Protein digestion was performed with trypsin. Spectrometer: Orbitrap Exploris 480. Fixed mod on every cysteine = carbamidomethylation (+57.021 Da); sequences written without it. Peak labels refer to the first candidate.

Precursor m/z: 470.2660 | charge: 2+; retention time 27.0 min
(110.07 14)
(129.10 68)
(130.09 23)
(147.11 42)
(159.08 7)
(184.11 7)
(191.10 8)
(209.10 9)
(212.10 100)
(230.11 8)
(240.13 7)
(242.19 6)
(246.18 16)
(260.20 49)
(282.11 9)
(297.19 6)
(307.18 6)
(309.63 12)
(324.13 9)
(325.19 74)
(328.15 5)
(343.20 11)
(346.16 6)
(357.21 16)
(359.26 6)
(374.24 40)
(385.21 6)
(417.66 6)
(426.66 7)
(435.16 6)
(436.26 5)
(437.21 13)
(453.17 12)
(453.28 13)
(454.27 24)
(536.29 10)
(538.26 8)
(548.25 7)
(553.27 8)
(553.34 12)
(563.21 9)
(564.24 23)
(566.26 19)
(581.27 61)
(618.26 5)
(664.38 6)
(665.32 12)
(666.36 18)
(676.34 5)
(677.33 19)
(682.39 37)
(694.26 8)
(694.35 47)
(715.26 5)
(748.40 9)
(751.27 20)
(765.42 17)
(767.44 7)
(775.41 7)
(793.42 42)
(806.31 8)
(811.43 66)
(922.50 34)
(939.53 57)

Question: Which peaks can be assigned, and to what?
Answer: [(147.11, "y1"), (246.18, "y2"), (359.26, "y3"), (553.34, "y5"), (682.39, "y6"), (811.43, "y7"), (581.27, "b5"), (694.35, "b6"), (793.42, "b7"), (129.10, "y1-H2O"), (130.09, "y1-NH3"), (664.38, "y6-H2O"), (240.13, "b2-H2O"), (564.24, "b5-NH3"), (676.34, "b6-H2O"), (677.33, "b6-NH3"), (775.41, "b7-H2O"), (553.27, "a5"), (666.36, "a6"), (765.42, "a7"), (939.53, "precursor"), (324.13, "internal EGH"), (437.21, "internal EGHL"), (453.17, "internal EEGH"), (110.07, "immonium H")]

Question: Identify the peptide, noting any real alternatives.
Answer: KEEGHLVK
Certainty: confident
Next best: -

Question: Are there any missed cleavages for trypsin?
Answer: 1 (after K1).

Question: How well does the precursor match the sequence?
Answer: Using the theoretical m/z of 470.2665, one obtains an error of -1.2 ppm.

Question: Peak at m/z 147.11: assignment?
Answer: At m/z 147.11 the ion is y1, which denotes the last residue (K), charge 1+.